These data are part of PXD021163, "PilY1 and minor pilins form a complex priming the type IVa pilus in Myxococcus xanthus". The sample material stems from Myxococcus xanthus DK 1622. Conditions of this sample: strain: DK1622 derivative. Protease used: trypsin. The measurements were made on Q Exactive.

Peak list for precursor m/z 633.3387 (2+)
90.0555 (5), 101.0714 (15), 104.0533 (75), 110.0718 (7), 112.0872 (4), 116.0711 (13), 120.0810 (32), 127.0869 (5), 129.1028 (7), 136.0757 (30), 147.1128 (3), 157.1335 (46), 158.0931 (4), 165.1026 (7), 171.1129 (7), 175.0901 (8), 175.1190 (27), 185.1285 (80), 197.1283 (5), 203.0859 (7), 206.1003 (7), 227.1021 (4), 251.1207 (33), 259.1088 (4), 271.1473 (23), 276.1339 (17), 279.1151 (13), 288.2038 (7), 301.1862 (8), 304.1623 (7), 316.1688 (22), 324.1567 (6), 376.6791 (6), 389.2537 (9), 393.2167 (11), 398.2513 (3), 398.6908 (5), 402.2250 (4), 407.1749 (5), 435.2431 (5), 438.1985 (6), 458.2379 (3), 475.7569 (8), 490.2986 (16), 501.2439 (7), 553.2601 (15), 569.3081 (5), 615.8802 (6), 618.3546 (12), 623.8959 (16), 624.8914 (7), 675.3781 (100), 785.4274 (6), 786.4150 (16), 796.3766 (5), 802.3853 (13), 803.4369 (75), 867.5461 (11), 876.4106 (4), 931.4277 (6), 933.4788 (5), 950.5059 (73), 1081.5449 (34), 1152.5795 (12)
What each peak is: 101.07 is imm(Q), 104.05 is imm(M), 112.09 is imm(R-NH3), 120.08 is imm(F), 157.13 is a2, 158.09 is y1-NH3, 175.09 is int AM-CO, 175.12 is y1, 185.13 is b2, 203.09 is int AM, 251.12 is int MF-CO, 276.13 is int FQ, 279.12 is int MF, 288.20 is y2, 316.17 is b3, 389.25 is y3, 393.22 is y7-H2O++, 402.23 is y7++, 407.17 is int MFQ, 475.76 is y8++, 490.30 is y4, 618.35 is y5, 675.38 is y6, 785.43 is y7-H2O, 786.42 is y7-NH3, 803.44 is y7, 933.48 is y8-NH3, 950.51 is y8, 1081.54 is y9, 1152.58 is y10
Rank 1: LAMFQGQTTLR
Certainty: confident
Close rivals: none
Modifications: none
Formula: C55H92N16O16S
Precursor mass error: +2.4 ppm
Explained intensity: 74%
Protein match: Lipoprotein (MXAN_3992, Q1D5A1)
Location: 121-131
Organism: Myxococcus xanthus
Residues whose order the peaks leave open: none